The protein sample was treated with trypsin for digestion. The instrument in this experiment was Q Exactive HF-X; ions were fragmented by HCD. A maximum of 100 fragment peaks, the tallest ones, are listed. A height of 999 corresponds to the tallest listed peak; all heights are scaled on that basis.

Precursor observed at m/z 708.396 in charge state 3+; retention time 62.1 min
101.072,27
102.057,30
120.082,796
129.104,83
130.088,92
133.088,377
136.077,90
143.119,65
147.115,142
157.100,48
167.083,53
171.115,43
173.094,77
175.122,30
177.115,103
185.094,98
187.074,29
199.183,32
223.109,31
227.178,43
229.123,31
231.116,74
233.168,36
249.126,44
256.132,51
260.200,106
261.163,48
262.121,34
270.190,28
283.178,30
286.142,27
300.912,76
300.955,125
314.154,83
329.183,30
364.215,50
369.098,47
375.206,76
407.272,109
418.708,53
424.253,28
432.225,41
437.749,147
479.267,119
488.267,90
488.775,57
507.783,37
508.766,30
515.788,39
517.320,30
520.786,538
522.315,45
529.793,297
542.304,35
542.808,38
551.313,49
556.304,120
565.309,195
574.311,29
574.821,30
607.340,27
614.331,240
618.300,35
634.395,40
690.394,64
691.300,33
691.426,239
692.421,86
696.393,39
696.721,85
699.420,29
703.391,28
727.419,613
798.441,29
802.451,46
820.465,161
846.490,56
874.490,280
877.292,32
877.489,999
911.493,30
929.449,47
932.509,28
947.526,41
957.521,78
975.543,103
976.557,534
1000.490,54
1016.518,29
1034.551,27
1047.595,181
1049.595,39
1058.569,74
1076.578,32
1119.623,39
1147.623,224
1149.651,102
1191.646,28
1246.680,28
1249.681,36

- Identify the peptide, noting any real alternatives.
  LRGASEIFTTAVGEGINFLK, 99%

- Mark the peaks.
  immonium E 102.057
immonium F 120.082
y1-H2O 129.104
y1-NH3 130.088
internal AV-CO 143.119
y1 147.115
internal VG 157.100
internal AV 171.115
internal TA 173.094
internal GE 187.074
internal FT-H2O 231.116
internal FT 249.126
y2 260.200
y4²⁺ 261.163
internal NF 262.121
b2 270.190
internal VGE 286.142
internal TAVG 329.183
b7²⁺ 364.215
internal INF 375.206
y3 407.272
b8²⁺ 437.749
b9-H2O²⁺ 479.267
b9²⁺ 488.267
y9²⁺ 488.775
y10-NH3²⁺ 515.788
b10-H2O²⁺ 529.793
b11-H2O²⁺ 565.309
b11²⁺ 574.311
y11²⁺ 574.821
b6 614.331
y5 634.395
y6 691.426
a7 699.420
b7 727.419
y7-H2O 802.451
y7 820.465
a8 846.490
b8 874.490
y8 877.489
b18²⁺ 932.509
b9-H2O 957.521
b9 975.543
y9 976.557
y10 1047.595
b10-H2O 1058.569
b10 1076.578
a11 1119.623
b11 1147.623
b12 1246.680
y12 1249.681

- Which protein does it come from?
  NADP-dependent oxidoreductase (KII88_08345, A0AB35G199, Leuconostoc gelidum), residues 163 to 182.

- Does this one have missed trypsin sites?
  Cleavage did not occur after R2; the total is 1.

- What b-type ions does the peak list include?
  b2, b6, b7, b8, b9, b10, b11, b12 and b18.

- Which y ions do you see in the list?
  y1, y2, y3, y4, y5, y6, y7, y8, y9, y10, y11 and y12.